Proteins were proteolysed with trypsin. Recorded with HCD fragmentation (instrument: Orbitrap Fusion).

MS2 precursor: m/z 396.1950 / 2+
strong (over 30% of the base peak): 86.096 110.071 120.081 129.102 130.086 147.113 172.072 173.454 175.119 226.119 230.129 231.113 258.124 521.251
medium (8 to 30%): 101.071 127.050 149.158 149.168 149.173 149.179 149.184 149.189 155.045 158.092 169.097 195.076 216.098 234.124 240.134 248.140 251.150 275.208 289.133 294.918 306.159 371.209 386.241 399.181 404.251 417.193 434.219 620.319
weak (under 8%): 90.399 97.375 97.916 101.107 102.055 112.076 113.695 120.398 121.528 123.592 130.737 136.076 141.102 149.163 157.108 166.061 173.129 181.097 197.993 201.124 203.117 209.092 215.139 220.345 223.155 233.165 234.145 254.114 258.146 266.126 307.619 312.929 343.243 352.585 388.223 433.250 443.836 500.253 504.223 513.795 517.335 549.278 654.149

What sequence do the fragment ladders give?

Precursor m/z 396.1950, charge 2+, neutral mass 790.375 Da.

In the y series, reading runs from the C-terminus and begins at water plus a proton (19.018):
y1 175.119: +156.101 = R
y2 306.159: +131.040 = M
y3 434.219: +128.060 = Q
y4 521.251: +87.032 = S
y5 620.319: +99.068 = V
The whole peptide (MH+) lies 171.06 above the last y ion, matching a gap (could be G + N, in either order)

Sequence with mass gaps: {171.06}VSQMR.

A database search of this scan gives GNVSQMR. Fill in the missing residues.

171.06 = GN (calculated 171.064)
The peptide's calculated mass is 790.376 Da.

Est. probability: 99%
Assignments: 175.119 y1 +R, 306.159 y2 +M, 434.219 y3 +Q, 521.251 y4 +S, 620.319 y5 +V, 172.072 b2 +GN, 157.108 y1-18, 158.092 y1-17, 289.133 y2-17, 417.193 y3-17, 504.223 y4-17, 155.045 b2-17, 254.114 b3-17, 101.071 imm(Q)